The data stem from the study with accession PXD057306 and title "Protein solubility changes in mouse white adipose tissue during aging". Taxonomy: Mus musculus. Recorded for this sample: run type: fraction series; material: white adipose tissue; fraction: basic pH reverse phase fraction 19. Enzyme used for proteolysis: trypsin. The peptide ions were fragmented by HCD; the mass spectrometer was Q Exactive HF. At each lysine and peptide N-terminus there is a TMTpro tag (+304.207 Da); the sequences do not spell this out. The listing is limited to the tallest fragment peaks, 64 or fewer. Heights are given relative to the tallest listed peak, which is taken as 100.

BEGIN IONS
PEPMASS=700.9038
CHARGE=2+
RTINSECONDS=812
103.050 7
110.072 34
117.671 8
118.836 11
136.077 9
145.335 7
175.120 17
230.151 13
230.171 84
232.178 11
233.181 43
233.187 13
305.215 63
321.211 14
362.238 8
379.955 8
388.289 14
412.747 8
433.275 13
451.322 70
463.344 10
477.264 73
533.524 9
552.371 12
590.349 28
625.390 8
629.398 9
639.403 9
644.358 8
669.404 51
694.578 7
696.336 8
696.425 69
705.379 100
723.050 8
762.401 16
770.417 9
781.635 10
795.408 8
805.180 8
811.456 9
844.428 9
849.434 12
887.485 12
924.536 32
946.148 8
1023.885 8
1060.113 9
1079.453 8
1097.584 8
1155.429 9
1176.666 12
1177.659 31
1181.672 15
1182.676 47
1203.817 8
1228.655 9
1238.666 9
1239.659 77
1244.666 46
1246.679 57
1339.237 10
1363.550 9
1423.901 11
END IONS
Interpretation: GDLDGSTK
Probability: 0.99
Elemental formula: C47[13C]14H103N11[15N]4O21 | Calculated monoisotopic mass: 1399.7804 Da | Intensity explained: 36% | Bond coverage: 7 of 7 | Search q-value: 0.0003 | Protein match: Fibulin-2 (Fbln2, P37889) | Species: Mus musculus | Neutral mass: 1399.793 Da | Residues whose order the peaks leave open: none
Identified fragments:
705.379 → b(4)
477.264 → b(2)
451.322 → y(1)
696.425 → y(4)
305.215 → whole tag
924.536 → y(6)
590.349 → b(3)
762.401 → b(5)
849.434 → b(6)
552.371 → y(2)
639.403 → y(3)
811.456 → y(5)
362.238 → b(1)